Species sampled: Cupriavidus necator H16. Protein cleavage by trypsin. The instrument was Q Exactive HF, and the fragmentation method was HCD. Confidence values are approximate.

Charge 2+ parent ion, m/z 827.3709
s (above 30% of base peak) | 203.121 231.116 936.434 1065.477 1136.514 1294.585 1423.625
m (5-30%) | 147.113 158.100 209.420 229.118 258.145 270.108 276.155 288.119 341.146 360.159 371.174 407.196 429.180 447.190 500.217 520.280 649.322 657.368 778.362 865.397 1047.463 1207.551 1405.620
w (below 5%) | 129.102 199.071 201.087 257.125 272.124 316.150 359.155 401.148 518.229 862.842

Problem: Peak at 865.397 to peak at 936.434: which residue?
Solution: The two peaks differ by 71.037; this matches alanine (A), residue mass 71.037.

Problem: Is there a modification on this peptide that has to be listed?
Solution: No, none to report.

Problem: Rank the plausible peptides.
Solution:
1. MVESAAEASEELMEK	almost certain, 99%

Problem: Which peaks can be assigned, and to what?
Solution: 129.10 is y1-H2O, 147.11 is y1, 201.09 is int(AE), 203.12 is a2, 229.12 is int(VE), 231.12 is b2, 258.15 is y2-H2O, 270.11 is int(ESA-H2O), 272.12 is int(AAE), 276.16 is y2, 288.12 is int(ESA), 316.15 is int(VES), 359.16 is int(ESAA), 360.16 is b3, 407.20 is y3, 429.18 is b4-H2O, 447.19 is b4, 500.22 is b5-H2O, 518.23 is b5, 520.28 is y4, 649.32 is y5, 778.36 is y6, 865.40 is y7, 936.43 is y8, 1047.46 is y9-H2O, 1065.48 is y9, 1136.51 is y10, 1207.55 is y11, 1294.59 is y12, 1405.62 is y13-H2O, 1423.63 is y13

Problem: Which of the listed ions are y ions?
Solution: y1, y2, y3, y4, y5, y6, y7, y8, y9, y10, y11, y12 and y13.

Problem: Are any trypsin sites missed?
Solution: No, none.